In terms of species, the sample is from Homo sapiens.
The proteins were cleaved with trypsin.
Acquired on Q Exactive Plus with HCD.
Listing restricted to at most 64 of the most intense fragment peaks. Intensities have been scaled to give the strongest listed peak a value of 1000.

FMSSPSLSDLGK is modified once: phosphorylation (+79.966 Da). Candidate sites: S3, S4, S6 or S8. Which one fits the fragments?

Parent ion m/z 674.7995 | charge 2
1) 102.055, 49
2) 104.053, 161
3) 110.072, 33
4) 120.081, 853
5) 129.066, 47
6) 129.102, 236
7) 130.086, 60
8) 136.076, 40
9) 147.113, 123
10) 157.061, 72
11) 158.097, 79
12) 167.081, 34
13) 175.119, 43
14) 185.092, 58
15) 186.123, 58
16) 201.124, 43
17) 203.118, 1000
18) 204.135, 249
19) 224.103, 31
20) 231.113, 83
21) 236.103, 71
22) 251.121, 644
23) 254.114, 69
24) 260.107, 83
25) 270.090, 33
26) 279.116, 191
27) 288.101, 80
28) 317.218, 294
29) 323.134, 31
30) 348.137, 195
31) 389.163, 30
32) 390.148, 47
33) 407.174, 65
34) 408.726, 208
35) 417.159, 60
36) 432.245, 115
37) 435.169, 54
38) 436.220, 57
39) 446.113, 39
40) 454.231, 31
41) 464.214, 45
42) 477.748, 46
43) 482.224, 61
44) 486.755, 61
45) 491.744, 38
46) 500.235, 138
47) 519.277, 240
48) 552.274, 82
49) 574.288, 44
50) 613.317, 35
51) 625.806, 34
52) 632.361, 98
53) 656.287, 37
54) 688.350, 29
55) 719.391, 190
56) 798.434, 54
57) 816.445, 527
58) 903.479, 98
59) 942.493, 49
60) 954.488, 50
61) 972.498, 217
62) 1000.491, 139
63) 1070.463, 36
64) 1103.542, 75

The modification is placed on S3, which gives FMS[Phospho]SPSLSDLGK. Judged by b3 at 446.113 and y9 at 903.479, the fit is to S3 and not to S4. For y8++ at 408.726, y7 at 719.391 and y8 at 816.445, S3 gives a match and placement on S6 gives none. The fragment evidence, y8++ at 408.726, y5 at 519.277 and y8 at 816.445, agrees with S3 but not with S8.

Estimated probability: 99%
Ion assignments:
mz,ion
120.081,imm(F)
251.121,a2
816.445,y8
317.218,y3
204.135,y2
519.277,y5
129.102,y1-H2O
972.498,y10-H3PO4
408.726,y8++
348.137,b3-H3PO4
279.116,b2
719.391,y7
104.053,imm(M)
500.235,internal PSLSD
147.113,y1
432.245,y4
903.479,y9
632.361,y6
552.274,y11-H3PO4++
1103.542,y11-H3PO4
486.755,y10-H3PO4++
130.086,y1-NH3
185.092,internal SP
186.123,y2-H2O
798.434,y8-H2O
435.169,b4-H3PO4
201.124,internal SL
446.113,b3
613.317,internal PSLSDL
167.081,internal SP-H2O
625.806,prec-H3PO4++